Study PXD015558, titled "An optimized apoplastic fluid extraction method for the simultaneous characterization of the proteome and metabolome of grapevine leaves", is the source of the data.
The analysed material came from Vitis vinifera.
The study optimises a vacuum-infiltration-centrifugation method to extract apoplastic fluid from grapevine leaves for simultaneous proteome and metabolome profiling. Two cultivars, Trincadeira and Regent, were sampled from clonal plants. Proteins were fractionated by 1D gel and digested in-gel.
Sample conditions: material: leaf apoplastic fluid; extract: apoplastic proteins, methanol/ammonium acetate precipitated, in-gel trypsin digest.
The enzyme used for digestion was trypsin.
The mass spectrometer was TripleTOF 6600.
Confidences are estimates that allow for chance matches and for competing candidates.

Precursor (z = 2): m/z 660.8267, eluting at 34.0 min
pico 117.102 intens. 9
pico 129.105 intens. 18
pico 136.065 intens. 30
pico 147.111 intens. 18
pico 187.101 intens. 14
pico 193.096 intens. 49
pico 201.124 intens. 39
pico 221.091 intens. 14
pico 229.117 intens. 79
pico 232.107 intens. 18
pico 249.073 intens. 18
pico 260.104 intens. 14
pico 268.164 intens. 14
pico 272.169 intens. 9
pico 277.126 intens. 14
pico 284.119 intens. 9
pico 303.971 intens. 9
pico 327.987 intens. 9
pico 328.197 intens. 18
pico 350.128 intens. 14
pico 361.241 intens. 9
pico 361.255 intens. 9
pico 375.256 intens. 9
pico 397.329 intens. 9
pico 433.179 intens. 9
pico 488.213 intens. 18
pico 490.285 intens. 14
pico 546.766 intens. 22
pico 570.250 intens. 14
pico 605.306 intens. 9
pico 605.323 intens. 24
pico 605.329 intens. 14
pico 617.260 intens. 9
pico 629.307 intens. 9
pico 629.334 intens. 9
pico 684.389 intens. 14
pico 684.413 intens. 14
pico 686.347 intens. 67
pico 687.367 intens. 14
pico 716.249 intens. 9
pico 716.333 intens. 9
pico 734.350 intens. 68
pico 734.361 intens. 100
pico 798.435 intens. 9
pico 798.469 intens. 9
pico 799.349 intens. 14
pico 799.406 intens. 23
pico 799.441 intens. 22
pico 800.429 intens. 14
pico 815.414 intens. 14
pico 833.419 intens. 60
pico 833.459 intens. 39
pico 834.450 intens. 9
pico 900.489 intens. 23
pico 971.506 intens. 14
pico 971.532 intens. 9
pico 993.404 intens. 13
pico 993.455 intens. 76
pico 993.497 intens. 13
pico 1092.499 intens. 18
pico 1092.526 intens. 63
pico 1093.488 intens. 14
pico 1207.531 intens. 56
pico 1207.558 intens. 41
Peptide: IDVC(cam)VEDETIK, 99%
Molecular formula: C55H93N13O22S | Explained intensity: 44% | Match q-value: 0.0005 | Neutral mass: 1319.639 Da | Order not shown by the fragments: T9-I10
Annotated peaks:
y1-H2O: 129.105
y1: 147.111
a2: 201.124
b2: 229.117
internal VC(cam)-CO: 232.107
internal VC(cam): 260.104
b3: 328.197
y3: 361.241
b4: 488.213
y4: 490.285
y9²⁺: 546.766
y5: 605.306
b6: 716.333
y6: 734.361
y7-H2O: 815.414
y7: 833.419
y8: 993.455
y9: 1092.526
y10: 1207.558